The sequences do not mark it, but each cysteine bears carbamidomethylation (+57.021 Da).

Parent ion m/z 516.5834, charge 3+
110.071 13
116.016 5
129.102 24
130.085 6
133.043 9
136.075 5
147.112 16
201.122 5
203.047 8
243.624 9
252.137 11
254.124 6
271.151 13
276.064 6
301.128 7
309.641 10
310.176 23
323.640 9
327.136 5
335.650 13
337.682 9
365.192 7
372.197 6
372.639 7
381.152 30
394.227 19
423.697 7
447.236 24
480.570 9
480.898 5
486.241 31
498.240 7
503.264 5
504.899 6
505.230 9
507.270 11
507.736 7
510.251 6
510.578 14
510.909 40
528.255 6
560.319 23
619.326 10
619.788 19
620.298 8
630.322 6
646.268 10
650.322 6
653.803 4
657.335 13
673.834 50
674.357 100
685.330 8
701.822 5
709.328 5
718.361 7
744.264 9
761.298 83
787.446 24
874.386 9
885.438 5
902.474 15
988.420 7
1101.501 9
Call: NRTNCDINIHYK
P(correct): 99%
Lower-ranked matches: none close
Modifications: only the fixed ones; Calculated monoisotopic mass: 1546.7311 Da; Neutral mass: 1546.728 Da; Stretches of unproven order: N1-R2
Explained peaks: y5 = 674.357; b6 = 761.298; p-NH3 3+ = 510.909; b4 = 486.241; b6 2+ = 381.152; y3 = 447.236; y1-H2O = 129.102; y6 = 787.446; y4 = 560.319; y2 = 310.176; b10 2+ = 619.788; y6 2+ = 394.227; y1 = 147.112; y7 = 902.474; p-H2O 3+ = 510.578; b2 = 271.151; imm. H = 110.071; y5-NH3 = 657.335; b5 = 646.268; b7 = 874.386; b5 2+ = 323.640; b6-NH3 = 744.264; y5 2+ = 337.682; imm. C(cam) = 133.043; b9 = 1101.501; b4 2+ = 243.624; b8 = 988.420; int HY = 301.128; int NIH = 365.192; b6-NH3 2+ = 372.639; b3 = 372.197; b2-NH3 = 254.124; int CD = 276.064; int NIHY = 528.255; y1-NH3 = 130.085; y7-NH3 = 885.438; imm. Y = 136.075

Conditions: Precursors were fragmented using HCD. No biological sample was used; the peptides were synthesised.